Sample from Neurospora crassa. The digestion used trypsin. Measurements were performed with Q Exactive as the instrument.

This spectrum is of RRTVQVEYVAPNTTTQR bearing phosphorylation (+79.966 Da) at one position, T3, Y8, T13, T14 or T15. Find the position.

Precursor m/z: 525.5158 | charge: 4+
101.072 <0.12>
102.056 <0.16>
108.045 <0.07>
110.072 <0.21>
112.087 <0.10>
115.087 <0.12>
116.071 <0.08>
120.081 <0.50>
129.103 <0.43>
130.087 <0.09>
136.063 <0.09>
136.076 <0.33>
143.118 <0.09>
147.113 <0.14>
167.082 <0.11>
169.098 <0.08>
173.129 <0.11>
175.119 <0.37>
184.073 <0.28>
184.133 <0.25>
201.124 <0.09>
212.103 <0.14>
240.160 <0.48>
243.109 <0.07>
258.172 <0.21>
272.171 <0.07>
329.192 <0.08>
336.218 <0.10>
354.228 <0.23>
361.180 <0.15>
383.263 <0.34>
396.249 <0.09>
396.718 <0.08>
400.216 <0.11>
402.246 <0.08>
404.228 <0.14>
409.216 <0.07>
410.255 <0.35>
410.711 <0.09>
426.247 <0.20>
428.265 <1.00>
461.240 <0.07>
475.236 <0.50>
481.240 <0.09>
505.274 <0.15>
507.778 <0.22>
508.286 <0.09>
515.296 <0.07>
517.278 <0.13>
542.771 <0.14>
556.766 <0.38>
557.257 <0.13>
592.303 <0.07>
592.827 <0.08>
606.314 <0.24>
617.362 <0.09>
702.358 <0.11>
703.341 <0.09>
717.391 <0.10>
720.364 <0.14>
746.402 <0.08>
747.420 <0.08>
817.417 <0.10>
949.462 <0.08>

Ion(s) b5++ at 361.180, b6++ at 410.711 and b7++ at 475.236: match for T3, no match for Y8. The ion evidence from b7++ at 475.236, b8++ at 556.766 and y5 at 606.314 matches a modified T3 and not a modification on T13. Compatible with b7++ at 475.236, b8++ at 556.766 and y5 at 606.314: T3. Not compatible: T14. The modification sits at T3, so the peptide is RRT(ph)VQVEYVAPNTTTQR.

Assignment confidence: very strong, 99%
Explained peaks: 101.072 [imm(Q)]; 102.056 [imm(E)]; 112.087 [imm(R-NH3)]; 136.076 [imm(Y)]; 175.119 [y1]; 361.180 [b5++]; 396.249 [b3-H3PO4]; 404.228 [y3]; 409.216 [y7++]; 410.711 [b6++]; 426.247 [b7-H3PO4++]; 475.236 [b7++]; 505.274 [y4]; 507.778 [b8-H3PO4++]; 556.766 [b8++]; 592.827 [b10-H3PO4++]; 606.314 [y5]; 702.358 [y6-H2O]; 703.341 [b5-H2O]; 720.364 [y6]; 817.417 [y7]; 949.462 [b7]